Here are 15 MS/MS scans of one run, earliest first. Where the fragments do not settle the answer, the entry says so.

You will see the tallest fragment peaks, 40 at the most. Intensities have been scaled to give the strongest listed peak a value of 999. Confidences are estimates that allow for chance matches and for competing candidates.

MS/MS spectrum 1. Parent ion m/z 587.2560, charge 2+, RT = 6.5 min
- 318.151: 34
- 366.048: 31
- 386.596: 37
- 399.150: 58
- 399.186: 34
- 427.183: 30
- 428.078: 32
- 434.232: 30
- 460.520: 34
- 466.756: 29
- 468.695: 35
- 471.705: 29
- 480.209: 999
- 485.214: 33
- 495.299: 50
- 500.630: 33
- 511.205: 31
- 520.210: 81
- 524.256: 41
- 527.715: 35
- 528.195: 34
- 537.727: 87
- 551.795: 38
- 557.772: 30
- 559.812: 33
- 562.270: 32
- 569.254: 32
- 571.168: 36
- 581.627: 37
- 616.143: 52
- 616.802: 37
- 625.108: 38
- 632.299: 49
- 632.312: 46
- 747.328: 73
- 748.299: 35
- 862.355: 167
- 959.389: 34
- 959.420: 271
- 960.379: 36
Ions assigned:
m/z 632.299: y5
m/z 747.328: y6 +D
m/z 862.355: y7 +D
m/z 959.420: y8 +P
m/z 480.209: y8++
m/z 537.727: y9++ +D
m/z 427.183: b4
m/z 399.186: a4
m/z 399.150: int. PDDA
m/z 528.195: int. PDDAE
Proposed sequence: VDPDDAEEQR - 0.99
Modified residues: none
Species: Mus musculus

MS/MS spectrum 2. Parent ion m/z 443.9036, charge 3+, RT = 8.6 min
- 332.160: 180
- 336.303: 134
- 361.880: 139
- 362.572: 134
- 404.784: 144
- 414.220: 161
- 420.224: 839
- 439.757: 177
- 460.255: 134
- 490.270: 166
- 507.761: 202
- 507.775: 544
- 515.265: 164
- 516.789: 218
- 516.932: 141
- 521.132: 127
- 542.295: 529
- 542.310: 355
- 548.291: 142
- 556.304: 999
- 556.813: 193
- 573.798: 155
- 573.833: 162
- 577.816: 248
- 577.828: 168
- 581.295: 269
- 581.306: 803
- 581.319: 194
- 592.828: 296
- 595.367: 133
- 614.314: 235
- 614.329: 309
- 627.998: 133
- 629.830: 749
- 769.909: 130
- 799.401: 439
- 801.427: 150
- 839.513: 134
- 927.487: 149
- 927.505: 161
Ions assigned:
m/z 614.329: y6
m/z 799.401: y8 +GQ
m/z 927.505: y9 +K
m/z 507.775: y10++ +S
m/z 581.306: y11++ +F
m/z 629.830: y12++ +P
m/z 420.224: y12+++
m/z 542.295: b11++
m/z 332.160: int. PFS
m/z 460.255: int. PFSK
Proposed sequence: APFSKGQPRGGVE - 0.99
Modified residues: none
Species: Mus musculus

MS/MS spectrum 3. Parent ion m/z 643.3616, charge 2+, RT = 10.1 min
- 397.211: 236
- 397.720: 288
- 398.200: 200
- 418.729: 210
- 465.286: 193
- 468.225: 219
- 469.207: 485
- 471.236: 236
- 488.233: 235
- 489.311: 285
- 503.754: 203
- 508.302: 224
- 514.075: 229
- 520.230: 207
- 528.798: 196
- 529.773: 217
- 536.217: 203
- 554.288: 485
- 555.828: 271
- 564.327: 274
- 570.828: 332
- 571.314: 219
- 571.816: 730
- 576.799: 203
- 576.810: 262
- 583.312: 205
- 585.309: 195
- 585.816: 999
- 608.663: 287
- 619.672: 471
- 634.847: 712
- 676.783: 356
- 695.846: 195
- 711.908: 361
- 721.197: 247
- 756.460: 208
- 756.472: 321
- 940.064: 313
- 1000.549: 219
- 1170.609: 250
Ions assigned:
m/z 489.311: y4
m/z 756.460: y7 +PGL
m/z 564.327: y10++ +KEN
m/z 398.200: b4-H2O
m/z 634.847: parent-NH3++
Proposed sequence: GTKENPGLKTIQ - 0.90
Modified residues: none
Species: Mus musculus

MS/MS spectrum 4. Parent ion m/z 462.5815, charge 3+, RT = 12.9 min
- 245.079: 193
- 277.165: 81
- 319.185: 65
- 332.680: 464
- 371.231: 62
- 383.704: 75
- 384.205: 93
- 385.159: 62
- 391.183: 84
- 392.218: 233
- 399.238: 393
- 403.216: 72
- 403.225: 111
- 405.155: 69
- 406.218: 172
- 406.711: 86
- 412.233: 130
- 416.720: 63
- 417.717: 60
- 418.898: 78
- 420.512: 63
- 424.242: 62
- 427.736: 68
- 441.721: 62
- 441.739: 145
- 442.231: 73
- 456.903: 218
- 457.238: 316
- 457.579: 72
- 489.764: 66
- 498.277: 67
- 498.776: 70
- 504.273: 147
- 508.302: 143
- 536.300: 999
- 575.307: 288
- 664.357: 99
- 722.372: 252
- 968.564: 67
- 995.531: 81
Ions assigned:
m/z 391.183: y3 +KED
m/z 504.273: y4 +L
m/z 575.307: y5 +A
m/z 722.372: y6 +F
m/z 399.238: b3 +RLE
m/z 536.300: b4 +H
m/z 664.357: b5 +Q
m/z 332.680: b5++
m/z 406.218: b6++ +F
m/z 441.739: b7++ +A
m/z 995.531: b8 +L
m/z 498.277: b8++
m/z 245.079: y2-H2O
m/z 416.720: y7-H2O++
m/z 489.764: b8-NH3++
m/z 508.302: a4
m/z 456.903: parent-NH3+++
m/z 371.231: int. LKE
m/z 457.238: parent-NH3+++ isotope
m/z 498.776: b8++ isotope
Proposed sequence: RLEHQFALKED - 0.99
Modified residues: none
Species: Mus musculus

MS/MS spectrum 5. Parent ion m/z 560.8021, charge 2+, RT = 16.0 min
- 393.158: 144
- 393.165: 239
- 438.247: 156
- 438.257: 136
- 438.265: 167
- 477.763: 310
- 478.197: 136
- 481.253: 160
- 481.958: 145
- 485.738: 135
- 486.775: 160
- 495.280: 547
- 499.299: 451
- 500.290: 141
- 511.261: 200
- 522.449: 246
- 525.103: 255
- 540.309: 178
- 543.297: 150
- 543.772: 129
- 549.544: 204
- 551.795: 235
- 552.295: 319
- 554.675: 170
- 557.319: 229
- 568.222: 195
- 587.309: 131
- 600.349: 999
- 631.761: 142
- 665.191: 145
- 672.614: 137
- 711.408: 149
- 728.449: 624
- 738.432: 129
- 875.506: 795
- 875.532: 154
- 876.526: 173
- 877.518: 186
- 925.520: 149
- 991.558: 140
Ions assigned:
m/z 499.299: y5
m/z 600.349: y6 +T
m/z 728.449: y7 +K
m/z 875.506: y8 +F
m/z 438.257: y8++
m/z 495.280: y9++ +N
m/z 393.158: b3 +MNF
m/z 711.408: y7-NH3
m/z 486.775: y9-NH3++
m/z 551.795: parent-H2O++
m/z 552.295: parent-NH3++
Proposed sequence: MNFKTPRGAV - 0.99
Modified residues: none
Species: Mus musculus

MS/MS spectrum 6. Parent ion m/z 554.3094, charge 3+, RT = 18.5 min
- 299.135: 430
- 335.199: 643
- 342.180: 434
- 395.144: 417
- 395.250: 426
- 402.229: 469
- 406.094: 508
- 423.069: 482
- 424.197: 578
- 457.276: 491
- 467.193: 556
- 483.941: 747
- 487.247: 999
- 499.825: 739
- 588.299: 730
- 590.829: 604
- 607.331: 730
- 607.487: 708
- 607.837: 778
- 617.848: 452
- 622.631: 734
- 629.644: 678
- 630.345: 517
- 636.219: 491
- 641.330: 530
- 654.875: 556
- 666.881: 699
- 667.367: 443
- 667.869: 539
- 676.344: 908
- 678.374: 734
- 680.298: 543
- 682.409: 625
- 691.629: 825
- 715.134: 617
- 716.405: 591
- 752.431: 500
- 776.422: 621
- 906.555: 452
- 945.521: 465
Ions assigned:
m/z 676.344: y6
m/z 945.521: y9 +VAV
m/z 666.881: y13++
m/z 588.299: b7
m/z 716.405: b8 +K
m/z 607.837: y12-NH3++
Proposed sequence: GTAVTSAKVAVNGVHLH - 0.90
Modified residues: none
Species: Mus musculus

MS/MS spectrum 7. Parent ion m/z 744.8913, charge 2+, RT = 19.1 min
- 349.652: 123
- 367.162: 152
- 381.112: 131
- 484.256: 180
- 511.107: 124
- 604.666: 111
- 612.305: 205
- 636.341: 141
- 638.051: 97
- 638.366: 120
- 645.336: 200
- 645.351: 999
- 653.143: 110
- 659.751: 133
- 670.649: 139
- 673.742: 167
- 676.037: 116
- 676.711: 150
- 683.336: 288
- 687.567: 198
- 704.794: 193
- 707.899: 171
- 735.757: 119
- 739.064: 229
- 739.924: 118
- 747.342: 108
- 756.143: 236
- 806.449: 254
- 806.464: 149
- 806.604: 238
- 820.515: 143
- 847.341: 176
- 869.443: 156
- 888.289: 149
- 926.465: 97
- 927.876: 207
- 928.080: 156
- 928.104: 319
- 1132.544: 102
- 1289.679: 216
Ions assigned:
m/z 638.366: y6
m/z 806.449: y8 +PA
m/z 1289.679: y13
m/z 645.351: y13++
m/z 612.305: b6
m/z 683.336: b7 +A
m/z 636.341: y13-H2O++
m/z 367.162: b4-NH3
Proposed sequence: AQPSVEAPAPPRPTA - 0.90
Modified residues: none
Species: Mus musculus

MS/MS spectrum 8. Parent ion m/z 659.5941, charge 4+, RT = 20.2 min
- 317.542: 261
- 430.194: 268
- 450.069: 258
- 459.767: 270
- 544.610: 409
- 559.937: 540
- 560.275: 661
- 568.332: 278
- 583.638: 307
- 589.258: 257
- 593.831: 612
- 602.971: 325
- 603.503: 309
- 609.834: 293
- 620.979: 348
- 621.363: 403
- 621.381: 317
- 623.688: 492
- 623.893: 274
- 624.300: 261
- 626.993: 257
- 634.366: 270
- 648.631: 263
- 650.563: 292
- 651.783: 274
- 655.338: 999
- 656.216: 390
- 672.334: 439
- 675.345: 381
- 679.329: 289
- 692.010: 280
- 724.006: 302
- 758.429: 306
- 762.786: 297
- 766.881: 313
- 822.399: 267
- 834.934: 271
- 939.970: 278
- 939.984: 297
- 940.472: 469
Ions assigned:
m/z 621.363: y5
m/z 758.429: y6 +H
m/z 593.831: y10++
m/z 559.937: b16+++
m/z 672.334: b19+++ +SLH
m/z 834.934: y15-NH3++
m/z 655.338: parent-NH3++++
m/z 560.275: b16+++ isotope
Proposed sequence: RGGEKVGEHNGGRDLDSLHSFVLR - 0.60

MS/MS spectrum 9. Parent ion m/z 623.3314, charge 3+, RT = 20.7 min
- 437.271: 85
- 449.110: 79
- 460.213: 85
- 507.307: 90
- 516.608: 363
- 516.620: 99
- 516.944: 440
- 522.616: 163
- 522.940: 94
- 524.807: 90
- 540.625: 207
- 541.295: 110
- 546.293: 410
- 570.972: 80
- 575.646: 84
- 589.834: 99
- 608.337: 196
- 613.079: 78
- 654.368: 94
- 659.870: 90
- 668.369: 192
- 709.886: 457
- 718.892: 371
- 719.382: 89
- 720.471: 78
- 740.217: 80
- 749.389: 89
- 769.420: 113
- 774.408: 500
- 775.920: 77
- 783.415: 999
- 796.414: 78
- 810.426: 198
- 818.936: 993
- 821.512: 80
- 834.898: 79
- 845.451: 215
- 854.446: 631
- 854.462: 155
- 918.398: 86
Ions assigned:
m/z 507.307: b5
m/z 524.807: b10++
m/z 668.369: b13++ +ETG
m/z 718.892: b14++ +T
m/z 783.415: b15++ +E
m/z 818.936: b16++ +A
m/z 854.446: b17++ +A
m/z 709.886: b14-H2O++
m/z 774.408: b15-H2O++
m/z 810.426: b16-NH3++
m/z 845.451: b17-H2O++
Proposed sequence: AVHKAVLTIDETGTEAAAA - 0.90
Modified residues: none

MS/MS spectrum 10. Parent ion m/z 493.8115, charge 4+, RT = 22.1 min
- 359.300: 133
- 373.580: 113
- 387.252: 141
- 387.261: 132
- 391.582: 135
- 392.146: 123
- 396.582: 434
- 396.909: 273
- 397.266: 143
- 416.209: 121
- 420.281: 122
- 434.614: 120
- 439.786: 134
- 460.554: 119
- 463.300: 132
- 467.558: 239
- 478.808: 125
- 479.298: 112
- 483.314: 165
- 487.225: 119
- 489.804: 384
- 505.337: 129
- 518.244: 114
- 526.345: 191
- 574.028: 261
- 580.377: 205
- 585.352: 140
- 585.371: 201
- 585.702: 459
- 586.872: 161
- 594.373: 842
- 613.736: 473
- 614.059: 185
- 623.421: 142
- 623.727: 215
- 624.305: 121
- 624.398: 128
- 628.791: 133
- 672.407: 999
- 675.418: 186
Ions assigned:
m/z 672.407: y6
m/z 594.373: b9++
m/z 396.582: b9+++
m/z 585.371: b14+++
Proposed sequence: RRRRLAQIHIPRLSIS - 0.60

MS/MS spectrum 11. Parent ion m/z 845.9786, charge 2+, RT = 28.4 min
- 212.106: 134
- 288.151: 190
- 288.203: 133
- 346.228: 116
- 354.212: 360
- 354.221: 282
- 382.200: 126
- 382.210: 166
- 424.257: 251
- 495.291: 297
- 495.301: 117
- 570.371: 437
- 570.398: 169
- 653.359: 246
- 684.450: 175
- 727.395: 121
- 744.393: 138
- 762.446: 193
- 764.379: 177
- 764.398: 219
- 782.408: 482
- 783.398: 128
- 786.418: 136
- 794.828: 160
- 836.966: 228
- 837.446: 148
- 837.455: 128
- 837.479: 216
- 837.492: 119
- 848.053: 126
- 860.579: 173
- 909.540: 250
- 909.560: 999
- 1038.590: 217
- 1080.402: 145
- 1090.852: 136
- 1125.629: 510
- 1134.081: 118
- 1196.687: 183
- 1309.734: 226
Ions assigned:
m/z 288.203: y2 +IR
m/z 570.371: y5 +PKG
m/z 909.560: y8 +PEI
m/z 1038.590: y9 +E
m/z 1125.629: y10 +S
m/z 1196.687: y11 +A
m/z 1309.734: y12 +L
m/z 382.210: b4
m/z 495.291: b5 +L
m/z 653.359: b7 +AS
m/z 782.408: b8 +E
m/z 764.398: b8-H2O
m/z 354.212: a4
m/z 836.966: parent-H2O++
m/z 837.455: parent-NH3++
m/z 424.257: int. PNVL
Proposed sequence: APNVLASEPEIPKGIR - 0.90
Modified residues: none
Species: Mus musculus

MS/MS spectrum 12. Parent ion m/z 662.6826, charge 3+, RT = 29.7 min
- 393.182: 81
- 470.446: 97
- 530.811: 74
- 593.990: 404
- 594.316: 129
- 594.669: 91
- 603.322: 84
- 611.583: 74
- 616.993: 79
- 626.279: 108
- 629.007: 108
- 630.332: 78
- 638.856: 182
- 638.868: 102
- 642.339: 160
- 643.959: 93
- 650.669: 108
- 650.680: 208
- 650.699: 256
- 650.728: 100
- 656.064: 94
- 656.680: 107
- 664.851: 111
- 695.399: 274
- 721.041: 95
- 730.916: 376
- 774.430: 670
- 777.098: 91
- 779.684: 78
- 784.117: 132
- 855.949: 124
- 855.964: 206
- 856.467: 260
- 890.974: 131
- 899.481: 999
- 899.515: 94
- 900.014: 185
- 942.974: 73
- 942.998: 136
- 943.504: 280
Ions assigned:
m/z 638.856: y11++
m/z 695.399: y12++ +L
m/z 730.916: y13++ +A
m/z 774.430: y14++ +S
m/z 855.964: y15++ +Y
m/z 899.481: y16++ +S
m/z 942.998: y17++ +S
m/z 890.974: y16-NH3++
m/z 656.680: parent-H2O+++
m/z 856.467: y15++ isotope
m/z 943.504: y17++ isotope
Proposed sequence: TSSYSALSEPSRVRALVY - 0.90
Modified residues: none
Species: Mus musculus

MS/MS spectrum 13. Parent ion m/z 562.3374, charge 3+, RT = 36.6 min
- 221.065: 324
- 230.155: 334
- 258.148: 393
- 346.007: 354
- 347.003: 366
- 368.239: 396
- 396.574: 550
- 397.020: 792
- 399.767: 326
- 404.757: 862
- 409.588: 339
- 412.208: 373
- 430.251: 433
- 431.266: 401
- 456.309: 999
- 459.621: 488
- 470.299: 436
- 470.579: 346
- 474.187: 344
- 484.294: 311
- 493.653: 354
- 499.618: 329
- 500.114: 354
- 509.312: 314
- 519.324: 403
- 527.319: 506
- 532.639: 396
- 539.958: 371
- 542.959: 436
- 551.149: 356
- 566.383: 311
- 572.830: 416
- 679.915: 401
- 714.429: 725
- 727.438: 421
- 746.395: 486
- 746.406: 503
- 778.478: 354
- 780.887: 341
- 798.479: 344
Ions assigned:
m/z 258.148: y3 +PAA
m/z 746.406: y8
m/z 430.251: y9++ +I
m/z 778.478: y15++
m/z 519.324: y15+++
m/z 727.438: b6
m/z 470.299: b8++ +VI
m/z 714.429: b13++
m/z 798.479: b15++ +PA
m/z 404.757: b7-H2O++
Proposed sequence: [Acetyl]-SSIIRKVISTTKAPAA - 0.90
Modified residues: acetylation on the N-terminus
Species: Mus musculus

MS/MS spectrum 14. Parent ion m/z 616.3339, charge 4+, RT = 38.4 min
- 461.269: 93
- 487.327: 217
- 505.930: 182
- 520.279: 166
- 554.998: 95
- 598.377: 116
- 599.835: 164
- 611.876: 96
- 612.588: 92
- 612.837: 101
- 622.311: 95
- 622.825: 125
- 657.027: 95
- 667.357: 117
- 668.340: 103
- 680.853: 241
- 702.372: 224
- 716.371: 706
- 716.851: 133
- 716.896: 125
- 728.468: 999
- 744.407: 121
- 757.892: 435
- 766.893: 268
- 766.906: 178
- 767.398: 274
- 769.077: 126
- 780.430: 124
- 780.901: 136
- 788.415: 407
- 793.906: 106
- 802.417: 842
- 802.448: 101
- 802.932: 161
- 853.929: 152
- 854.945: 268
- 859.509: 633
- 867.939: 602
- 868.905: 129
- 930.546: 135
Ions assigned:
m/z 487.327: y4
m/z 728.468: y6 +LQ
m/z 859.509: y7 +M
m/z 930.546: y8 +A
m/z 680.853: b12++
m/z 716.371: b13++ +A
m/z 766.893: b14++ +T
m/z 802.417: b15++ +A
m/z 867.939: b16++ +M
m/z 757.892: b14-H2O++
m/z 793.906: b15-NH3++
m/z 767.398: b14++ isotope
Proposed sequence: SAIESRQARPTYATAMLQNLLK - 0.90
Modified residues: none
Species: Mus musculus

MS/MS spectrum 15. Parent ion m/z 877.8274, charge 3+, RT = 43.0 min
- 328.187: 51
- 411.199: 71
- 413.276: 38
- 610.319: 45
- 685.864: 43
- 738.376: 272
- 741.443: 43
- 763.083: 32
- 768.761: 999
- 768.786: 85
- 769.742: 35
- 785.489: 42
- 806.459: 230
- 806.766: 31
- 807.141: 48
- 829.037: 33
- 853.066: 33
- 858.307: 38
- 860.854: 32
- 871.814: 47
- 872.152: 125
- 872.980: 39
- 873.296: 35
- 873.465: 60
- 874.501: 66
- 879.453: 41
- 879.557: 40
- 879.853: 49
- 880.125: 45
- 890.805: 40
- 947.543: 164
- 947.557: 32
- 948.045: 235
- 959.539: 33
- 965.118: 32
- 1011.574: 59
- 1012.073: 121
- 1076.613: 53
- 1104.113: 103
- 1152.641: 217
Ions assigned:
m/z 785.489: y7
m/z 741.443: y13++
m/z 947.543: y17++
m/z 1011.574: y18++ +Q
m/z 1104.113: y20++ +GQ
m/z 1152.641: y21++ +P
m/z 768.761: y21+++
m/z 806.459: y22+++ +L
m/z 328.187: b3 +VDL
m/z 610.319: b6 +PGQ
m/z 738.376: b7 +Q
m/z 871.814: parent-H2O+++
m/z 872.152: parent-NH3+++
m/z 411.199: int. PGQQ
m/z 948.045: y17++ isotope
m/z 1012.073: y18++ isotope
Proposed sequence: VDLPGQQPVSEQAQQKLPLPALFK - 0.90
Modified residues: none
Species: Mus musculus

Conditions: Species sampled: Mus musculus. Sample details: material: liver; extract: endogenous peptide extract. No protease step here; the peptides were measured undigested. Source instrument: timsTOF HT.